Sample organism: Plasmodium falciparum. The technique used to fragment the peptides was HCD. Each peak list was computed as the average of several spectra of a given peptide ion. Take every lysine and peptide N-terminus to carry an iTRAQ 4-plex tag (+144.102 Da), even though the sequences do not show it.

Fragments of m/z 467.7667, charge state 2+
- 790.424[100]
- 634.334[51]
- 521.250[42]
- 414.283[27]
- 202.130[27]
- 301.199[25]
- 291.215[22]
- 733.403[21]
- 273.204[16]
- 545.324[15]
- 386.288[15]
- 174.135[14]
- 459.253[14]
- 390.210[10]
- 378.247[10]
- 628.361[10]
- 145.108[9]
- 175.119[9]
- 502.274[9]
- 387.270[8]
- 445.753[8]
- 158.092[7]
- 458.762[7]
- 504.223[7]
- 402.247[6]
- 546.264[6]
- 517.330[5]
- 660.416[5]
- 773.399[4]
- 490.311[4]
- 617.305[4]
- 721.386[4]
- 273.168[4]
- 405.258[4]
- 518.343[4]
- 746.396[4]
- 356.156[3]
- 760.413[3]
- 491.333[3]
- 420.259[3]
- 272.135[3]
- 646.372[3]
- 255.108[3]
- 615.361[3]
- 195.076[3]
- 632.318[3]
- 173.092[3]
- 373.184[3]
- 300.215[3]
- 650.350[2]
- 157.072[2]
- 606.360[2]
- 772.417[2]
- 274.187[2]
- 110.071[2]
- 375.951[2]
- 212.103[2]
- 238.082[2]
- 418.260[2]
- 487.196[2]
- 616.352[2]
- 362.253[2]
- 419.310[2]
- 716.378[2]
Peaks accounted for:
145.108: tag ion
158.092: y1-NH3
174.135: a1
175.119: y1
202.130: b1
272.135: y2-NH3
273.204: a2
301.199: b2
373.184: y3-NH3
386.288: a3
390.210: y3
414.283: b3
458.762: p-H2O^2+
459.253: p-NH3^2+
504.223: y4-NH3
517.330: a4
521.250: y4
545.324: b4
617.305: y5-NH3
628.361: b5-H2O
634.334: y5
646.372: b5
716.378: y6-NH3
733.403: y6
760.413: b6
Peptide matches:
1. GVIMTNR (prob. 0.99)
Explained intensity: 57%; Cleavages seen: 6 of 6; Order taken from the database: none